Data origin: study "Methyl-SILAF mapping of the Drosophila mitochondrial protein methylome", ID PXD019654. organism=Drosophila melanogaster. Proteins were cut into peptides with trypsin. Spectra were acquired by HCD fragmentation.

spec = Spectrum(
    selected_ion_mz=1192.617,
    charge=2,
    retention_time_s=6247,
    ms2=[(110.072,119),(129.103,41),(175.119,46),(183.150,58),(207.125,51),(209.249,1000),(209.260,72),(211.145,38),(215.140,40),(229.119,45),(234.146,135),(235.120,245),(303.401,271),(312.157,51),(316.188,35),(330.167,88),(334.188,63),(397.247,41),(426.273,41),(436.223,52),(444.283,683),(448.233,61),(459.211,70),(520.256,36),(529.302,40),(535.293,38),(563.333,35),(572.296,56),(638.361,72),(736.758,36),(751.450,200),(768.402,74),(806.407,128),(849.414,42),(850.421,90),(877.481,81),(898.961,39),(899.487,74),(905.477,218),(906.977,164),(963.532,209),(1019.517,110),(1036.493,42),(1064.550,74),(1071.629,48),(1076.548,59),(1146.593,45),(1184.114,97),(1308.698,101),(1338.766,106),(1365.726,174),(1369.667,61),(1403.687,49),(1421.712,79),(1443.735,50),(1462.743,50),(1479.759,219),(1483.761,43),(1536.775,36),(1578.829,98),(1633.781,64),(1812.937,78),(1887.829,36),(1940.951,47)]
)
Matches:
1) LDTLEPHVNGPFTPDLGHPISK (confident, 99%)
Intensity explained: 63%
Source protein: Aconitate hydratase, mitochondrial (mAcon1, Q9VIE8)
Observed mass: 2383.219 Da
Termini: one end was not made by the enzyme
Residues whose order the peaks leave open: L1-D2, L4-E5, P6-H7, P11-T13, P14-D15, G17-H18, P19-I20, S21-K22
Ion assignments:
| m/z | ion |
|---|---|
| 234.146 | y2+ |
| 444.283 | y4+ |
| 638.361 | y6+ |
| 751.450 | y7+ |
| 963.532 | y9+ |
| 1308.698 | y12+ |
| 1365.726 | y13+ |
| 1479.759 | y14+ |
| 1578.829 | y15+ |
| 1812.937 | y17+ |
| 906.977 | y17++ |
| 229.119 | b2+ |
| 330.167 | b3+ |
| 572.296 | b5+ |
| 806.407 | b7+ |
| 905.477 | b8+ |
| 1019.517 | b9+ |
| 1076.548 | b10+ |
| 1421.712 | b13+ |
| 1633.781 | b15+ |
| 1940.951 | b18+ |
| 129.103 | y1-H2O+ |
| 426.273 | y4-H2O+ |
| 563.333 | y5-H2O+ |
| 1462.743 | y14-NH3+ |
| 312.157 | b3-H2O+ |
| 1403.687 | b13-H2O+ |
| 877.481 | a8+ |
| 1184.114 | precursor-NH3++ |
| 183.150 | PI-CO internal |
| 207.125 | PH-CO internal |
| 211.145 | PI internal |
| 215.140 | TL internal |
| 235.120 | PH internal |
| 334.188 | PHV internal |
| 448.233 | PHVN internal |
| 459.211 | DTLE internal |
| 520.256 | PDLGH internal |
| 110.072 | imm. H |